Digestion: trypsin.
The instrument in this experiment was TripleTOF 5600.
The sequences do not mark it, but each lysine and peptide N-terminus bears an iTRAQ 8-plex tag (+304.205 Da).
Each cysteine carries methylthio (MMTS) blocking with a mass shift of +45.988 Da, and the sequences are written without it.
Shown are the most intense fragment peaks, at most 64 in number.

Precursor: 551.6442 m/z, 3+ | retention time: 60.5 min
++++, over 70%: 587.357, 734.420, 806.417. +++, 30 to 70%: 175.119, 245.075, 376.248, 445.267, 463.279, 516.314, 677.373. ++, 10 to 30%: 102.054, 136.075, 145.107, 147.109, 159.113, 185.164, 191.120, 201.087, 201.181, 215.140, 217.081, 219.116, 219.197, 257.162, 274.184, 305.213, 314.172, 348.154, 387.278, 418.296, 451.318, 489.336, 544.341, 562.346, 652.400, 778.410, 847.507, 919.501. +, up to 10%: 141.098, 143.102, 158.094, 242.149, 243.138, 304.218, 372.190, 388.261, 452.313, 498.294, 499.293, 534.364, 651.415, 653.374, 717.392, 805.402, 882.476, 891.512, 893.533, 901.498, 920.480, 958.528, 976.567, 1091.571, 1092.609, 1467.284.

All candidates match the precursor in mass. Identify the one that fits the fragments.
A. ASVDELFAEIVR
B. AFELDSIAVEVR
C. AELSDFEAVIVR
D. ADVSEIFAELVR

(A)

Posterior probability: 0.99
Fragment ions:
- 587.36: y5
- 806.42: b5
- 734.42: y6
- 677.37: b4
- 376.25: b1
- 516.31: y4
- 445.27: b2-H2O
- 463.28: b2
- 175.12: y1
- 245.08: internal DE
- 847.51: y7
- 387.28: y3
- 348.15: internal FAE
- 919.50: b6
- 562.35: b3
- 201.09: internal AE
- 274.18: y2
- 257.16: y2-NH3
- 102.05: imm. E
- 314.17: internal AEI
- 305.21: cleaved tag
- 217.08: internal DE-CO
- 544.34: b3-H2O
- 158.09: y1-NH3
- 498.29: y4-H2O
- 499.29: y4-NH3
- 717.39: y6-NH3
- 1091.57: y9
- 534.36: a3
- 891.51: a6
- 901.50: b6-H2O
- 958.53: y8-H2O